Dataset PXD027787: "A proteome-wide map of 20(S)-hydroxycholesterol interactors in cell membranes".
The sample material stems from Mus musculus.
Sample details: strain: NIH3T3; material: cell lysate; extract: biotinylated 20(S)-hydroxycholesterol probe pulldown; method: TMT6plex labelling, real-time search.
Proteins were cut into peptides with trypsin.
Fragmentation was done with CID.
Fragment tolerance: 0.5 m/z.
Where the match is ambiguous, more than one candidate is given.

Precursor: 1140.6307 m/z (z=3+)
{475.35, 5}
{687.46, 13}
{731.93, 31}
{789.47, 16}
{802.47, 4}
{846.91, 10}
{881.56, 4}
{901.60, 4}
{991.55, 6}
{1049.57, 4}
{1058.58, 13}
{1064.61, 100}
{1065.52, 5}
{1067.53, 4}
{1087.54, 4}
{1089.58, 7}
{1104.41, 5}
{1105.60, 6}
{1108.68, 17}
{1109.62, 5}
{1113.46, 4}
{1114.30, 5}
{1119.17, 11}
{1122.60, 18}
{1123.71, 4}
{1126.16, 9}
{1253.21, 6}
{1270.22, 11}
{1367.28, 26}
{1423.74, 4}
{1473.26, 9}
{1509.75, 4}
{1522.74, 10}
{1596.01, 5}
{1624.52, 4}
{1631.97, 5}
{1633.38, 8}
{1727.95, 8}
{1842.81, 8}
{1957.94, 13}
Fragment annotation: {"y25+++": 1064.61, "y9++": 731.93, "b23++": 1367.28, "y10++": 789.47, "y4": 687.46, "b18": 1957.94, "y25-H2O+++": 1058.58, "y19++": 1270.22, "b26++": 1522.74, "y11++": 846.91, "b25++": 1473.26, "b16": 1727.95, "b17": 1842.81, "y16++": 1089.58, "y8": 1105.60, "y14++": 991.55, "y2": 475.35, "b24++": 1423.74, "y6": 901.60, "b8": 881.56, "y5": 802.47}
Putative peptide: IDGNLVIRPYTPVSSDDDK(tmt)GFVDLVVK(tmt) (prob. 99%)
Mods: a TMT 6/10/11-plex tag on K19 and a TMT 6/10/11-plex tag on K27
Chemical formula: C149[13C]8H253N35[15N]2O47
Monoisotopic mass: 3418.8754 Da
Cleavages seen: 14 of 26
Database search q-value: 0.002
From protein: NADH-cytochrome b5 reductase 3 (Cyb5r3, Q9DCN2)
Taxon: Mus musculus
Measured neutral mass: 3418.870 Da